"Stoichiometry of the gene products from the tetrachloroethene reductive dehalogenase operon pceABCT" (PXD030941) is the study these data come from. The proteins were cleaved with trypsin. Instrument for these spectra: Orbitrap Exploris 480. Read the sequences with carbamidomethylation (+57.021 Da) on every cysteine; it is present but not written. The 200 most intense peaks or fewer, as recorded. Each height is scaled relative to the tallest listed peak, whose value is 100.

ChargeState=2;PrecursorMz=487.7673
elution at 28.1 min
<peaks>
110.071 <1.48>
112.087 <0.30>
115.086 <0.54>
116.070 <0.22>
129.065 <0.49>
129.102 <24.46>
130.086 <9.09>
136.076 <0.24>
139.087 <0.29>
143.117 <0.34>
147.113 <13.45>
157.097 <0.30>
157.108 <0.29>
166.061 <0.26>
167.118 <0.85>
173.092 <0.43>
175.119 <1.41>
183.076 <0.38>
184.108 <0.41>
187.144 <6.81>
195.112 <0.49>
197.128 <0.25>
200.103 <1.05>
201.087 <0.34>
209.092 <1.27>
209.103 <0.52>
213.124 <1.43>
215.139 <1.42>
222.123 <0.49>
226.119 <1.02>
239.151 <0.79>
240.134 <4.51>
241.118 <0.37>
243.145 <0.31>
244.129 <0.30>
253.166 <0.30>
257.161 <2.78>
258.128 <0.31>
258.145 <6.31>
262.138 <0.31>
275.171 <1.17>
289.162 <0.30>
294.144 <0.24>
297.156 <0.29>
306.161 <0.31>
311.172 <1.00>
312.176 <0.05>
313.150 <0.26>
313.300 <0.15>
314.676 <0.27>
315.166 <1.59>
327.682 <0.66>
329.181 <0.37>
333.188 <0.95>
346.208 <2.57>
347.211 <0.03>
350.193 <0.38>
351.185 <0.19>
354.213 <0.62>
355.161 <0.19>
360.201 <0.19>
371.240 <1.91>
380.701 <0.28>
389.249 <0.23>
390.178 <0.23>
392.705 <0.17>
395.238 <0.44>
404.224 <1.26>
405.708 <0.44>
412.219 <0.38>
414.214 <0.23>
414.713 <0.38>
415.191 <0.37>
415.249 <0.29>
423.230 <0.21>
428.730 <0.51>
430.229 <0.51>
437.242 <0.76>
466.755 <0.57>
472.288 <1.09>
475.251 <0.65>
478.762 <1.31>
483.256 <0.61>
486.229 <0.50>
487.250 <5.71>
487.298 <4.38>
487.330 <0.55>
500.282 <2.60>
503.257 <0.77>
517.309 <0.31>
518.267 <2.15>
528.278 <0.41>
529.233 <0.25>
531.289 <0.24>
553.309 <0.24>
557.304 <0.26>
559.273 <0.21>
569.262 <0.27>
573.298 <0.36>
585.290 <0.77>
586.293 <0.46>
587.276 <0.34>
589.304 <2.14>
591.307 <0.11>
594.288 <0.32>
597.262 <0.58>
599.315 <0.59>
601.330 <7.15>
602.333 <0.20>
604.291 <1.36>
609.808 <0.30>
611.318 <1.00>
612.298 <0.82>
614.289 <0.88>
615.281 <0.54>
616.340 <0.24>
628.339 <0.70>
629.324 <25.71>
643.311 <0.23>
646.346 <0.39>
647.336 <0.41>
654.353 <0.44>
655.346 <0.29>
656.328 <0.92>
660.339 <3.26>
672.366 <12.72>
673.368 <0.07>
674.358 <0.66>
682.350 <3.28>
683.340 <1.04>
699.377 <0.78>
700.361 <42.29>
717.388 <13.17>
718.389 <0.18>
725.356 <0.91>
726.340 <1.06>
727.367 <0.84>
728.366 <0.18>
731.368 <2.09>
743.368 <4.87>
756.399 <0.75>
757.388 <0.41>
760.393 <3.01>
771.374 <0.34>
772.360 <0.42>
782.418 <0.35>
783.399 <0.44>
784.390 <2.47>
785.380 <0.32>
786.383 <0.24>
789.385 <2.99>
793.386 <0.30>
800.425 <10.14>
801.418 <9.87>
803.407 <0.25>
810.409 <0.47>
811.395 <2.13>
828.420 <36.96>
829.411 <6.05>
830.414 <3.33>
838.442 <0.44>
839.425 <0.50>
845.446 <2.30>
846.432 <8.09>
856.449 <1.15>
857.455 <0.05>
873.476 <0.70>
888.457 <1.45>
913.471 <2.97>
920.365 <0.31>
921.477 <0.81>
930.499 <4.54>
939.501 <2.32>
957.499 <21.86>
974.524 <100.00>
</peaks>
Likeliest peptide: TLREEAQK
Probability: 99%
Other contenders: none found
Mods: none
Calculated mass: 973.5193 Da
Precursor error: +0.8 ppm
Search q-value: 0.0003
Measured neutral mass: 973.520 Da
Residues the ladder does not order: none
Peaks accounted for: 147.113 [y1], 275.171 [y2], 346.208 [y3], 475.251 [y4], 604.291 [y5], 760.393 [y6], 380.701 [y6²⁺], 873.476 [y7], 437.242 [y7²⁺], 215.139 [b2], 371.240 [b3], 500.282 [b4], 629.324 [b5], 315.166 [b5²⁺], 700.361 [b6], 828.420 [b7], 414.713 [b7²⁺], 129.102 [y1-H2O], 130.086 [y1-NH3], 257.161 [y2-H2O], 258.145 [y2-NH3], 329.181 [y3-NH3], 743.368 [y6-NH3], 856.449 [y7-NH3], 428.730 [y7-NH3²⁺], 197.128 [b2-H2O], 354.213 [b3-NH3], 483.256 [b4-NH3], 611.318 [b5-H2O], 612.298 [b5-NH3], 306.161 [b5-H2O²⁺], 682.350 [b6-H2O], 683.340 [b6-NH3], 810.409 [b7-H2O], 811.395 [b7-NH3], 405.708 [b7-H2O²⁺], 187.144 [a2], 472.288 [a4], 601.330 [a5], 672.366 [a6], 800.425 [a7], 478.762 [precursor-H2O²⁺], 974.524 [precursor], 415.191 [internal REE], 486.229 [internal REEA], 528.278 [internal LREE], 112.087 [immonium R-NH3], 347.211 [y3 M+1], 602.333 [a5 M+1], 673.368 [a6 M+1], 857.455 [y7-NH3 M+1]